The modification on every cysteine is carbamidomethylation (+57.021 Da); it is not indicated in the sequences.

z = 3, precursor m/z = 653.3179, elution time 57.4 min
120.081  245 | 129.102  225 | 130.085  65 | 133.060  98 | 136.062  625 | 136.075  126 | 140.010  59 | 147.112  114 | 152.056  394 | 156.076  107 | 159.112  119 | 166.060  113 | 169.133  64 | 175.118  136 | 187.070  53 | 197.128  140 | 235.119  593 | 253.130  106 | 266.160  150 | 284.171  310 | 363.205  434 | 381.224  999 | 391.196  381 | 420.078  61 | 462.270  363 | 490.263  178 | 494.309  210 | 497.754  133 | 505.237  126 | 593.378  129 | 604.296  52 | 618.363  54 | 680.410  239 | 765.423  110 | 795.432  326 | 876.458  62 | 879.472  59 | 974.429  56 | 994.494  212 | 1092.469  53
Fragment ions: 120.08 = Imm-F; 129.10 = y1-H2O; 130.09 = y1-NH3; 147.11 = y1; 187.07 = DA internal; 197.13 = a2; 235.12 = PH internal; 266.16 = y2-H2O; 284.17 = y2; 381.22 = y3; 391.20 = b4-H3PO4; 490.26 = b5-H3PO4; 494.31 = y4; 497.75 = b9-H3PO4(2+); 505.24 = KFND internal; 593.38 = y5; 618.36 = b6-H3PO4; 680.41 = y6; 765.42 = b7-H3PO4; 795.43 = y7; 879.47 = b8-H3PO4; 994.49 = b9-H3PO4; 1092.47 = b9
Matches:
#1 (-17.03)-QIS(+79.97)PVKFNDADSVLPHK (confident)
PTMs: cyclisation to pyroglutamate on the N-terminus and phosphorylation on S3; Formula: C85H133N22O29P; Bonds covered: 8 of 16; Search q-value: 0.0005; Taxon: Mus musculus; Neutral mass: 1956.932 Da

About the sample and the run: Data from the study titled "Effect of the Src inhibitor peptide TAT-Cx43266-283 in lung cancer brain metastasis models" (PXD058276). Sample organism: Mus musculus. Sample conditions: extract: phosphopeptides (titanium dioxide enrichment). The proteins were cleaved with trypsin. The instrument was Q Exactive.